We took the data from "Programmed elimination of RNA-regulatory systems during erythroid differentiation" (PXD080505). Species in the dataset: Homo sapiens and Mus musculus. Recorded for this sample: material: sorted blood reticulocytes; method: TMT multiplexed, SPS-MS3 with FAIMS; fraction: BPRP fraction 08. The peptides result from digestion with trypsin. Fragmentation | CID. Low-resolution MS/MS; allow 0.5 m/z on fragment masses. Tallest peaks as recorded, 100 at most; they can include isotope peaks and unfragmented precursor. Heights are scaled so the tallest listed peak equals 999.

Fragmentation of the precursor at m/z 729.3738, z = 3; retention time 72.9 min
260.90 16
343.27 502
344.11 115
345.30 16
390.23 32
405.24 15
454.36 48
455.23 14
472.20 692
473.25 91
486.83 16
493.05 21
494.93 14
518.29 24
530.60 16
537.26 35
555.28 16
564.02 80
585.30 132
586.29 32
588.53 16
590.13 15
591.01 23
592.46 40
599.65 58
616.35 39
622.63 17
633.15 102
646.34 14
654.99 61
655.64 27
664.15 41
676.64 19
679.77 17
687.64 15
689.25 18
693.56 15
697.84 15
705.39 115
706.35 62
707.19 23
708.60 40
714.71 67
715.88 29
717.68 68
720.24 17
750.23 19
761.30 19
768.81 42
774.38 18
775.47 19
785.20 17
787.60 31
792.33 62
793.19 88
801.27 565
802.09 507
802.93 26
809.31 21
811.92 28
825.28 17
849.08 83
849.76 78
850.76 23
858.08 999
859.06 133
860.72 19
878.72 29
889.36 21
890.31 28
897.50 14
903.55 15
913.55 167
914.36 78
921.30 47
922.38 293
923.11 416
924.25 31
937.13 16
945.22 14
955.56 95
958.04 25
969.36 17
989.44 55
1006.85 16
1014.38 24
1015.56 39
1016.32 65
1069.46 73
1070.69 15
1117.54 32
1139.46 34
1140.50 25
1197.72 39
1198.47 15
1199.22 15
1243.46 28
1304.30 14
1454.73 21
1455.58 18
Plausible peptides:
- (+229.16)-QSFLSYNGAEQFLEPAR, confident
PTMs: a TMT 6/10/11-plex tag on the N-terminus | Elemental formula: C96[13C]4H149N24[15N]O30 | Theoretical neutral mass: 2185.1007 Da | Intensity explained: 55% | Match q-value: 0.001 | Source protein: ATP-binding cassette sub-family B member 10, mitochondrial (Abcb10, Q9JI39) | Protein positions: 698-714 | Organism: Mus musculus | Precursor neutral mass: 2185.100 Da
Peaks accounted for:
mz,ion
858.08,b13(2+)
472.20,y4
801.27,b12(2+)
343.27,y3
922.38,b14(2+)
913.55,b14-H2O(2+)
585.30,y5
705.39,b4
955.56,b6
473.25,y4 isotope
849.08,b13-H2O(2+)
1069.46,b7
706.35,b4 isotope
989.44,y8
592.46,b3
616.35,y11(2+)
1197.72,b9
586.29,y5 isotope
1117.54,y10
1454.73,b11
1455.58,b11 isotope